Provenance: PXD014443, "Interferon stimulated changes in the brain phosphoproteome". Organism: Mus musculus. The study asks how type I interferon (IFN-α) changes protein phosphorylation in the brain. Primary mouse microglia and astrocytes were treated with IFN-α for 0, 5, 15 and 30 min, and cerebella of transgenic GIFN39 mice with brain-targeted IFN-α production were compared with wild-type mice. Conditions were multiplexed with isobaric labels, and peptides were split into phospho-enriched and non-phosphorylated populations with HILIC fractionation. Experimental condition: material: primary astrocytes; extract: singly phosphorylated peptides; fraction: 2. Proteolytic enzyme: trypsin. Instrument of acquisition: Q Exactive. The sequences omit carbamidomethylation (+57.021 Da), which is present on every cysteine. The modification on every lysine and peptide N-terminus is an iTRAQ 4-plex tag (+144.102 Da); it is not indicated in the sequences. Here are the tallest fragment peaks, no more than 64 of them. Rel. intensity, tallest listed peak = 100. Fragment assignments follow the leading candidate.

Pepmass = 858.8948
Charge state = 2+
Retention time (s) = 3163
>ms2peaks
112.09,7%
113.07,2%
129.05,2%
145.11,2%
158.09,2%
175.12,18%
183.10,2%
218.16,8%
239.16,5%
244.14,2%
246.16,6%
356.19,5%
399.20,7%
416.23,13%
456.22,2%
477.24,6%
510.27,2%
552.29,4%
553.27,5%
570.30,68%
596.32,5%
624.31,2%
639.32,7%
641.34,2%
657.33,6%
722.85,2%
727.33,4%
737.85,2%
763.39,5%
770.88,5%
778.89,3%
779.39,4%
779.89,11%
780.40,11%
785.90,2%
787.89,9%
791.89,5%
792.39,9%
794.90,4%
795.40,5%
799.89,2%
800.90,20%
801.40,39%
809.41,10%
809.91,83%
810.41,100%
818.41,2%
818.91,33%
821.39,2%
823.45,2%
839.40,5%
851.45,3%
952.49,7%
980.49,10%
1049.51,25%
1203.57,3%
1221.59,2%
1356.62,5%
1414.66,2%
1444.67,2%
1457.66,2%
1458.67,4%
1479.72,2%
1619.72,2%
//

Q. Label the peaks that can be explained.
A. 175.12 y1+ +R | 416.23 y4+ +PGS | 570.30 y6+ +PG | 246.16 b1+ +T | 477.24 b4+ +SSG | 624.31 b5+ +F | 851.45 b7+ +RA | 980.49 b8+ +E | 158.09 y1-NH3+ | 244.14 y2-H2O+ | 399.20 y4-NH3+ | 456.22 y5-NH3+ | 552.29 y6-H2O+ | 553.27 y6-NH3+ | 639.32 y7-H3PO4+ | 839.40 y9-H3PO4+ | 763.39 b6-NH3+ | 1049.51 b9-H3PO4+ | 722.85 b14-H3PO4++ | 218.16 a1+ | 596.32 a5+ | 823.45 a7+ | 952.49 a8+ | 809.91 prec-H3PO4++ | 112.09 imm(R-NH3) | 145.11 whole tag | 810.41 prec-H3PO4++ isotope

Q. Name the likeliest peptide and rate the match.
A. TSSGFRAES[+79.9663]PGPGSR (confident, 99%)

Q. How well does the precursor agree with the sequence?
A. Calc. m/z 858.8948, error 0.0 ppm.

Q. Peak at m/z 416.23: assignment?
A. Peak at m/z 416.23, assigned y4+: the last 4 residues (PGSR), charge 1+.

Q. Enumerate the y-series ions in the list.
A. y1, y4 and y6.